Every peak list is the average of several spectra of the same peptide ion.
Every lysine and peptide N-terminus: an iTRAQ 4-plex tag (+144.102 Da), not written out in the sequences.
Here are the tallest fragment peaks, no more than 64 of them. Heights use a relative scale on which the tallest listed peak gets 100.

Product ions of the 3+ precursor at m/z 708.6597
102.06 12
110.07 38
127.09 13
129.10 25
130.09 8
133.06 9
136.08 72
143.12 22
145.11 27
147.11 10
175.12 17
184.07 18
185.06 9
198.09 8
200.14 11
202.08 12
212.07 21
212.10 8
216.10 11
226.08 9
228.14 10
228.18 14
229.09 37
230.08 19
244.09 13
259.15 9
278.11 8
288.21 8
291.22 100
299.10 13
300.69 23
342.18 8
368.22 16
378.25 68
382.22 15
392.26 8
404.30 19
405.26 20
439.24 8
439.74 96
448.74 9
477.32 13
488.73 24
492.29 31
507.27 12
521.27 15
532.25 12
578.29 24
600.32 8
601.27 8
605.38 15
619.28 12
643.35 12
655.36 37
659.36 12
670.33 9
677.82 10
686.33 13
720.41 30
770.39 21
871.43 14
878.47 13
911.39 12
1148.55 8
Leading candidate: KNS(ph)YDYNTDYNSK (firm)
Modifications: phosphorylation on S3
Elemental formula: C81[13C]9H135N21[15N]3O33P
Bond coverage: 7 of 12
Order not fixed by the main ion series: K1-D5, Y6-N7
Peak identities: y1 = 291.22, b5-H3PO4 2+ = 439.74, Y immonium = 136.08, y2 = 378.25, y4 = 655.36, y3 = 492.29, whole tag = 145.11, b7-H3PO4 2+ = 578.29, b5 2+ = 488.73, b3-H3PO4 2+ = 300.69, y5 = 770.39, int NS-H2O = 184.07, b4-H3PO4 2+ = 382.22, b6-H3PO4 2+ = 521.27, y6 = 871.43, b9-H3PO4 2+ = 686.33, b5-H3PO4 = 878.47, int NS = 202.08, int NT = 216.10, int YN = 278.11, int NT-H2O = 198.09

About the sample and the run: Sample organism: Plasmodium falciparum. Fragmentation technique: HCD.